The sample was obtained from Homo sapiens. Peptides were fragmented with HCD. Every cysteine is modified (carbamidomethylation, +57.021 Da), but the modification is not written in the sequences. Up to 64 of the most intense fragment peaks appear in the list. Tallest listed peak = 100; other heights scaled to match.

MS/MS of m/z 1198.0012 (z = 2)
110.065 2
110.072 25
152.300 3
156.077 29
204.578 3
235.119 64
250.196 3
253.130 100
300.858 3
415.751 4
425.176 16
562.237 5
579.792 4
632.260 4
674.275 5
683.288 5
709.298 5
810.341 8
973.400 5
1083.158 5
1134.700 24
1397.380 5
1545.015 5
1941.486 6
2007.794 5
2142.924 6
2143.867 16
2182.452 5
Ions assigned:
156.077 → y1+ +H
253.130 → y2+ +P
425.176 → y4+ +GD
562.237 → y5+ +H
709.298 → y6+ +F
810.341 → y7+ +T
973.400 → y8+ +Y
235.119 → y2-H2O+
683.288 → b10-H2O+
110.072 → imm(H)
Top hit: GSGPSGGSGGGANGTSFSYTFHGDPH
Match confidence: 90%
Modifications: none
Elemental formula: C101H139N31O38
Theoretical neutral mass: 2393.9897 Da
Matched intensity: 71%
Backbone bonds with an ion: 7 of 25
From protein: DnaJ homolog subfamily B member 1 (DNAJB1, P25685)
Location: 74-99
Observed mass: 2393.988 Da
Order not shown by the fragments: G1-S18, G23-D24